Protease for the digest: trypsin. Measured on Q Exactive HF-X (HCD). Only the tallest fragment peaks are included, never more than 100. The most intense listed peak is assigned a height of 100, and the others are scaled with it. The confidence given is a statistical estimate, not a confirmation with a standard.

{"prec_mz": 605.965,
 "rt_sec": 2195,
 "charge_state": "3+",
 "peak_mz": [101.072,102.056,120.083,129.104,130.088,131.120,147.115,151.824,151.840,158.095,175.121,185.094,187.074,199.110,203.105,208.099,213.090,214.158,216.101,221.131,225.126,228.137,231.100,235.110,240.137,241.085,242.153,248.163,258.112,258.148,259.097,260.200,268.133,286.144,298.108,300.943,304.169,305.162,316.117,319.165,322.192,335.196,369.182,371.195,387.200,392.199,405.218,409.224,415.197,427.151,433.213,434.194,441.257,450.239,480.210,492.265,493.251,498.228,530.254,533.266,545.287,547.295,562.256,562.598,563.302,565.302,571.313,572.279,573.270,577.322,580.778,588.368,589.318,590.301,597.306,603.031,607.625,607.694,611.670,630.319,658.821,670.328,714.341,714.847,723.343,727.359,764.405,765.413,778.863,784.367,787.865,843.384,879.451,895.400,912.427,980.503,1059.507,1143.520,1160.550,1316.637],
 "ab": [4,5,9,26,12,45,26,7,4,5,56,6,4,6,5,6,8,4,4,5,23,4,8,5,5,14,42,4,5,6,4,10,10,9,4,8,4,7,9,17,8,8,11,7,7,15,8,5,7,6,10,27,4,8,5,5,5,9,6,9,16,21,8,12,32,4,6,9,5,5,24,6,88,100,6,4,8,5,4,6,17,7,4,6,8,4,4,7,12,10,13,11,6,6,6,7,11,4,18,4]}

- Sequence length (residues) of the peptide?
  16 residues.

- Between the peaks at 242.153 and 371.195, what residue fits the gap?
  Taking the difference yields 129.042, in agreement with glutamate (E), residue mass 129.043.

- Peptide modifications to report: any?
  Yes. Mods: deamidation on N13.

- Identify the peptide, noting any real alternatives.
  LQEEGVTFQNHVN[Deamidated]GDK, confident, 98%

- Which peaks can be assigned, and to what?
  - 147.12: y1
- 319.17: y3
- 434.19: y4
- 533.27: y5
- 670.33: y6
- 784.37: y7
- 912.43: y8
- 1059.51: y9
- 530.25: y9++
- 1160.55: y10
- 580.78: y10++
- 630.32: y11++
- 1316.64: y12
- 658.82: y12++
- 723.34: y13++
- 787.87: y14++
- 242.15: b2
- 371.20: b3
- 129.10: y1-H2O
- 130.09: y1-NH3
- 895.40: y8-NH3
- 1143.52: y10-NH3
- 714.34: y13-H2O++
- 778.86: y14-H2O++
- 843.38: y15-NH3++
- 225.13: b2-NH3
- 214.16: a2
- 240.14: GVT-H2O internal
- 258.15: GVT internal
- 268.13: EGV-H2O internal
- 286.14: EGV internal
- 298.11: EEG-H2O internal
- 316.12: EEG internal
- 405.22: GVTF internal
- 101.07: imm Q
- 102.06: imm E
- 120.08: imm F
- 714.85: y13-H2O++ iso1

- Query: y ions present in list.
  y1, y3, y4, y5, y6, y7, y8, y9, y10, y11, y12, y13 and y14.